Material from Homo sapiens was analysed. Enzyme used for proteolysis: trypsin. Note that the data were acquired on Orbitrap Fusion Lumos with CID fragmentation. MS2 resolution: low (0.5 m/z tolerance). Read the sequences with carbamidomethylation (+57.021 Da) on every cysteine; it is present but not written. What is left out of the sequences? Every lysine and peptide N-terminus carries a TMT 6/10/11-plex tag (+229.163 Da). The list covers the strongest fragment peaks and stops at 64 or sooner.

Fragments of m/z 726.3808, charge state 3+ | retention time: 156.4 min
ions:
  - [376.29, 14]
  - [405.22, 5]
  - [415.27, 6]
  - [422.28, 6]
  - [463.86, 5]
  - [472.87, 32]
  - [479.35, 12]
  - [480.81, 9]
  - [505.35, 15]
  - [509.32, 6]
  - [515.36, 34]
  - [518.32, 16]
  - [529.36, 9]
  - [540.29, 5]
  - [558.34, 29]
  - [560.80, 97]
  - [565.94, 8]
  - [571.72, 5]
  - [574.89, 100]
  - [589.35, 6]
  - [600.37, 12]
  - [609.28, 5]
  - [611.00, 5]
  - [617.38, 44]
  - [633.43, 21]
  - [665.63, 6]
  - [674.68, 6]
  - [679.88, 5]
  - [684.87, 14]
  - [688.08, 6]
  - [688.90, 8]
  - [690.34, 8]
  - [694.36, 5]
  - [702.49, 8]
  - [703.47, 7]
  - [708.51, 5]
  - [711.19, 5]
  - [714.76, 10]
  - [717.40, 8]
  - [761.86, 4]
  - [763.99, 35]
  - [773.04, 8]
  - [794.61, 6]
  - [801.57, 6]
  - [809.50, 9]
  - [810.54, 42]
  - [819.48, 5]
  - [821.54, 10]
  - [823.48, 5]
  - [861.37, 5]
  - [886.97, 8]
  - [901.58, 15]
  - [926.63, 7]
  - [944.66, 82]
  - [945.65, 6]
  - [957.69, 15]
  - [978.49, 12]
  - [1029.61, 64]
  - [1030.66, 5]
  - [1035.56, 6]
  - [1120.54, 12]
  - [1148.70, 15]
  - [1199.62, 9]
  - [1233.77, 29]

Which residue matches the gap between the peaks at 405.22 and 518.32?
Measured gap 113.10 versus residue mass 113.08: a match to leucine or isoleucine (L/I).

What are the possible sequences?
  SPGSPPGPELPIETALDDR (secure)

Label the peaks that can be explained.
y3: 405.22
y9^2: 515.36
y4: 518.32
b4-H2O: 540.29
b4: 558.34
b10-H2O^2: 565.94
b10^2: 574.89
y5: 589.35
y12^2: 684.87
y6: 690.34
y14^2: 761.86
b7: 809.50
y15^2: 810.54
y7: 819.48
b15-H2O^2: 821.54
b16^2: 886.97
b17^2: 944.66
y9: 1029.61
y9 iso1: 1030.66
b9: 1035.56
b10: 1148.70

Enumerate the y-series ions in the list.
y3, y4, y5, y6, y7, y9, y12, y14 and y15.